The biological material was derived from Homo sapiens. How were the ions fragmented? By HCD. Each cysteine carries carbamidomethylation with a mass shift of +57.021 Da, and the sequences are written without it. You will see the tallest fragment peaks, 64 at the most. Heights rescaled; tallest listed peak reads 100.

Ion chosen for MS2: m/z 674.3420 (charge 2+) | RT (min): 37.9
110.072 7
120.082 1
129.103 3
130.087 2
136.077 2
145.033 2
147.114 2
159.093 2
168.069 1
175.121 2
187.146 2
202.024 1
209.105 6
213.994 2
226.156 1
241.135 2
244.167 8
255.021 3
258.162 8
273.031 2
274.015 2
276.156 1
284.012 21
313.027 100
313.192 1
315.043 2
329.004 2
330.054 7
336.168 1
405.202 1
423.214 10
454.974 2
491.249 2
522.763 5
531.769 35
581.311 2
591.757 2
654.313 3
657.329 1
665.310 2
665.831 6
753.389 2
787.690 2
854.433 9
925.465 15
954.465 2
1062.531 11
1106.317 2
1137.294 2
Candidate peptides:
1) WVHATVYSQEK (high, 99%)
Modifications: none
Error: +5.6 ppm
Share of listed intensity explained: 41%
Bonds covered: 8 of 10
Order not fixed by the main ion series: W1-V2, S8-Q9
Ions assigned: {"110.072": "immonium H", "129.103": "y1-H2O", "130.087": "y1-NH3", "136.077": "immonium Y", "147.114": "y1", "159.093": "immonium W", "258.162": "a2", "276.156": "y2", "405.202": "b3-H2O", "423.214": "b3", "491.249": "y4", "522.763": "y9-H2O 2+", "531.769": "y9 2+", "654.313": "y5", "665.831": "precursor-NH3 2+", "753.389": "y6", "854.433": "y7", "925.465": "y8", "1062.531": "y9"}